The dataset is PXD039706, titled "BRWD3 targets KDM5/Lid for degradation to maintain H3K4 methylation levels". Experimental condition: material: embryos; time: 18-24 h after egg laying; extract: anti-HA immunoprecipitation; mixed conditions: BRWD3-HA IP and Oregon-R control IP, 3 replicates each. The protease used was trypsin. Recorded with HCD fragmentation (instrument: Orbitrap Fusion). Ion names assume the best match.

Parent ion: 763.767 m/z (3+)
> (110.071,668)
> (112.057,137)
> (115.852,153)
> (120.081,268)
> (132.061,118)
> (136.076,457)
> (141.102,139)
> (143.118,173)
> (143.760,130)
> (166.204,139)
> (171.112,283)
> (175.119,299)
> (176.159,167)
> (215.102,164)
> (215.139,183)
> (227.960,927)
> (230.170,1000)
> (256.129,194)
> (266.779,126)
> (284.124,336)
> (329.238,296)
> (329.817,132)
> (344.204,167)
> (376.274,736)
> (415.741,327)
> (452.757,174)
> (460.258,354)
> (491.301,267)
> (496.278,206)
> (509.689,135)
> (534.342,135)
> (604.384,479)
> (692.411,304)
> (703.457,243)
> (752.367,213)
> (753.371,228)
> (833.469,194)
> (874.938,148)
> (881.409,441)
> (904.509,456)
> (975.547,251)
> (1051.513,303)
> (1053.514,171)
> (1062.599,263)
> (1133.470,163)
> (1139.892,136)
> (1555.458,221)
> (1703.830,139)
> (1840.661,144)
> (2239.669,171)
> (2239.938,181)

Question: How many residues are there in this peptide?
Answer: It has 17 residues.

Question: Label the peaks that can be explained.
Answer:
mz,ion
120.081,imm. F
230.170,whole tag
256.129,int(PTG)
329.238,b1
376.274,y1
491.301,y2
604.384,y3
703.457,y4
833.469,b5
904.509,b6
975.547,b7

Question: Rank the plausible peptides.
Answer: [TMT6plex]-VFQTQAAPTGLNEVLDK[TMT6plex] [confident]

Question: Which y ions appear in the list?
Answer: y1, y2, y3 and y4.

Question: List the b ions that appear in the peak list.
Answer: b1, b5, b6 and b7.

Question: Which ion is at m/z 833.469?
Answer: m/z 833.469 is b5: the first 5 residues (VFQTQ), charge 1+.

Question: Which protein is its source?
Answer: Origin recognition complex subunit 3 (Orc3, Q9Y1B4), residues 265 to 281.